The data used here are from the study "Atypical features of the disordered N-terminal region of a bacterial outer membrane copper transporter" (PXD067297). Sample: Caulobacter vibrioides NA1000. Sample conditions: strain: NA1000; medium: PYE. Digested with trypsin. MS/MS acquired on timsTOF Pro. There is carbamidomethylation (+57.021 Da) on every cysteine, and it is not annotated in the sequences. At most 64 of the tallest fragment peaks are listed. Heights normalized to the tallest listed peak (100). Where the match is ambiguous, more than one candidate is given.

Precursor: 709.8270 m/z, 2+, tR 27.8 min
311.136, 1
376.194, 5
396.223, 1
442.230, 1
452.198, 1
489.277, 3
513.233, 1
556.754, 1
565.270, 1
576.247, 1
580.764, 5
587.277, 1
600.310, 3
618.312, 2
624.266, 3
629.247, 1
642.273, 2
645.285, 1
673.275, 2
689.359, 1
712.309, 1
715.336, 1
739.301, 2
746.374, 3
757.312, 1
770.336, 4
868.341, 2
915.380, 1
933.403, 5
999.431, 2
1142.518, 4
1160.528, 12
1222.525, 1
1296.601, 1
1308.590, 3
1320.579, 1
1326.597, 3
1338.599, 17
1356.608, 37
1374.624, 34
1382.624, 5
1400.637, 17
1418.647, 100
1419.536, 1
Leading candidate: VDGTLYGAELGGSR + an aluminium ion in place of three protons (+23.958 Da) (site open)
Probability correct: 0.40
Neutral mass: 1417.639 Da
Annotation: y4 (376.194), y5 (489.277), y6-H2O (600.310), y6 (618.312), a6 (645.285), b6 (673.275), y7 (689.359), y8 (746.374), parent (1418.647)